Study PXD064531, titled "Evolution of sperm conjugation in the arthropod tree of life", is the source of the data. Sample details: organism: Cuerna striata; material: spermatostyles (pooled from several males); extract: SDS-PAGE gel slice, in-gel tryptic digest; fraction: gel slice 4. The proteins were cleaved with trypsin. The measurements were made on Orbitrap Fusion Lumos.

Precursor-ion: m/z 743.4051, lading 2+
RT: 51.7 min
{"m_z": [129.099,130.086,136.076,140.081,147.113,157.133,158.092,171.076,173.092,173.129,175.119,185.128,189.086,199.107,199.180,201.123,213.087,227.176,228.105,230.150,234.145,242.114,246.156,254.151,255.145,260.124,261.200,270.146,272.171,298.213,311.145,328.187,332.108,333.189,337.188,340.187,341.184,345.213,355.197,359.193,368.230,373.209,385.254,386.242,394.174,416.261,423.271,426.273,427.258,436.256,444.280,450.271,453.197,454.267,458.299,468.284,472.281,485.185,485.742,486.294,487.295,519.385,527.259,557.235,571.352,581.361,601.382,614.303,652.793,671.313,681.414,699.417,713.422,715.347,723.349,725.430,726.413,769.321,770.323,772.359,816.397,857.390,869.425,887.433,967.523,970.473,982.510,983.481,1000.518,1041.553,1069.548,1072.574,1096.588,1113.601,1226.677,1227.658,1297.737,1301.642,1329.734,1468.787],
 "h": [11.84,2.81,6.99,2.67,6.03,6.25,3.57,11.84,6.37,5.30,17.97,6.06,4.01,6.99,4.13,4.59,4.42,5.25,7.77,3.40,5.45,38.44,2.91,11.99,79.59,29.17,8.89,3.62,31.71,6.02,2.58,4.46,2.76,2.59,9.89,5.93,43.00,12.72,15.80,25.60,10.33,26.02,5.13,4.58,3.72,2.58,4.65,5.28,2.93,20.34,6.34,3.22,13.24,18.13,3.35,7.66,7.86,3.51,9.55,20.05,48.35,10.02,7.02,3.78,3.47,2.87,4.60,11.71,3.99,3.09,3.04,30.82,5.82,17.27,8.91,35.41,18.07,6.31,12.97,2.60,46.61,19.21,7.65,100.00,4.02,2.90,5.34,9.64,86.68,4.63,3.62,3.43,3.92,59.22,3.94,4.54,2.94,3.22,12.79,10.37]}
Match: STAILLATTSGHSAR (0.99)
Modifications: none
Chemical formula: C62H108N20O22
Calculated mass: 1484.7947 Da
Explained intensity: 46%
Backbone bonds with an ion: 12 of 14
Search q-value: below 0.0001
Observed mass: 1484.796 Da
Ions assigned: internal AI-CO (157.133), y1-NH3 (158.092), b2-H2O (171.076), internal TA (173.092), y1 (175.119), internal AI (185.128), b2 (189.086), internal IL-CO (199.180), internal IL (227.176), b3-H2O (242.114), y2 (246.156), b3 (260.124), internal AIL (298.213), y3 (333.189), a4 (345.213), b4-H2O (355.197), b4 (373.209), a5 (458.299), b5-H2O (468.284), b5 (486.294), y5 (527.259), b6-H2O (581.361), y6 (614.303), y7 (715.347), y8 (816.397), y9-H2O (869.425), y9 (887.433), y10-H2O (982.510), y10-NH3 (983.481), y10 (1000.518), y11-NH3 (1096.588), y11 (1113.601), y12 (1226.677), y13 (1297.737)